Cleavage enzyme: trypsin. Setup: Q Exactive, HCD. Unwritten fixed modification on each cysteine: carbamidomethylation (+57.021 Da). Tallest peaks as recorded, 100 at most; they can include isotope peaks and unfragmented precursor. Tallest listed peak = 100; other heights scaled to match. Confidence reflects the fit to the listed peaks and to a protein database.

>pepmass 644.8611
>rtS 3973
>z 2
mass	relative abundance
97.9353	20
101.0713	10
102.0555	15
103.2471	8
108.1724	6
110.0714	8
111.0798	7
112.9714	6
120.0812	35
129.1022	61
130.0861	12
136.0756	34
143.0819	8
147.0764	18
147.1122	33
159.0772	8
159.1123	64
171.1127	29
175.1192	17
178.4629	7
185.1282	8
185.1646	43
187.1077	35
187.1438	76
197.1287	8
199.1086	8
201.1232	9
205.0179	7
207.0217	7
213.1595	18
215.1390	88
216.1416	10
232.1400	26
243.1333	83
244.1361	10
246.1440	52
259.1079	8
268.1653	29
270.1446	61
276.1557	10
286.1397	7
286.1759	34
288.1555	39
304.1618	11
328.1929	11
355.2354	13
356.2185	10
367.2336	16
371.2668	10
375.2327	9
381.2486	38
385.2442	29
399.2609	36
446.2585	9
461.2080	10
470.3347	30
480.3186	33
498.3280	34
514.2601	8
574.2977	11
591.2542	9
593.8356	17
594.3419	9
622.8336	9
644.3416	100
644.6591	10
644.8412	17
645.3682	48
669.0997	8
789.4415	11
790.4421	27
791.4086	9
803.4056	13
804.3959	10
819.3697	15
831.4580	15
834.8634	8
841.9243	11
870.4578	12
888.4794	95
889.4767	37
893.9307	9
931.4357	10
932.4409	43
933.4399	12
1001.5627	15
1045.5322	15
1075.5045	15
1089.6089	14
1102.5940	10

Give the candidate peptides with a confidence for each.
SVTIGGTVQAVEK
Certainty: 99%

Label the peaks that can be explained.
101.0713 [imm Q] | 102.0555 [imm E] | 129.1022 [y1-H2O+] | 130.0861 [y1-NH3+] | 147.1122 [y1+] | 159.1123 [a2+] | 187.1077 [b2+] | 270.1446 [b3-H2O+] | 276.1557 [y2+] | 288.1555 [b3+] | 328.1929 [y6-H2O++] | 446.2585 [y4+] | 831.4580 [y8+] | 888.4794 [y9+] | 889.4767 [y9+ 13C] | 1001.5627 [y10+]

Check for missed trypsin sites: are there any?
No missed sites.

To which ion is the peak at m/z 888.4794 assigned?
m/z 888.4794 is identified as y9+, representing the last 9 residues (GGTVQAVEK), charge 1+.